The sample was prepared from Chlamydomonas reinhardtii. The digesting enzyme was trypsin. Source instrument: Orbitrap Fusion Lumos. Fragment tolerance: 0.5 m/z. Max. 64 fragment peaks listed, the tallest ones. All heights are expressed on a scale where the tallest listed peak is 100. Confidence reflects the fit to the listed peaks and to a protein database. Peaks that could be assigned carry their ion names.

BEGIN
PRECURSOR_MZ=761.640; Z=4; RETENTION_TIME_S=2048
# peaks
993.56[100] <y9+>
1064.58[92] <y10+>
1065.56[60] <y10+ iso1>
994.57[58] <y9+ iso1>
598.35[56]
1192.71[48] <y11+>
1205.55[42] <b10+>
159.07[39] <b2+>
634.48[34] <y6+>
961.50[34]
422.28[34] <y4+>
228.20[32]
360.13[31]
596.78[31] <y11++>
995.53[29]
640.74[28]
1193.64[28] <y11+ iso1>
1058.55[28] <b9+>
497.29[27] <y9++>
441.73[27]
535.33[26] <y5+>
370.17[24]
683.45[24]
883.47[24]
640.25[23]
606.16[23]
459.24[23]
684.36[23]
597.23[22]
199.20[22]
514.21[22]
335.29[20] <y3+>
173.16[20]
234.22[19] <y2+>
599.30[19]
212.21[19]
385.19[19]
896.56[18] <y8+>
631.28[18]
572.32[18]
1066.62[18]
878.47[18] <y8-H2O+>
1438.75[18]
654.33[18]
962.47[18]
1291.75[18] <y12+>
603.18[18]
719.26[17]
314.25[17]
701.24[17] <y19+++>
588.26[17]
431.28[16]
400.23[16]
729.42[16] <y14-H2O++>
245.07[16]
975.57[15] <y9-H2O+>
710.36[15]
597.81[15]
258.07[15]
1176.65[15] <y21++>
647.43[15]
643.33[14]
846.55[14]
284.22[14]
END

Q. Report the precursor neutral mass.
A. M = (m/z − 1.00728) × 4 = 3042.531 Da.

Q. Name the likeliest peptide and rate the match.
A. SAQEYLHNDFYSLLAVKAPFDVLSTSK (99%)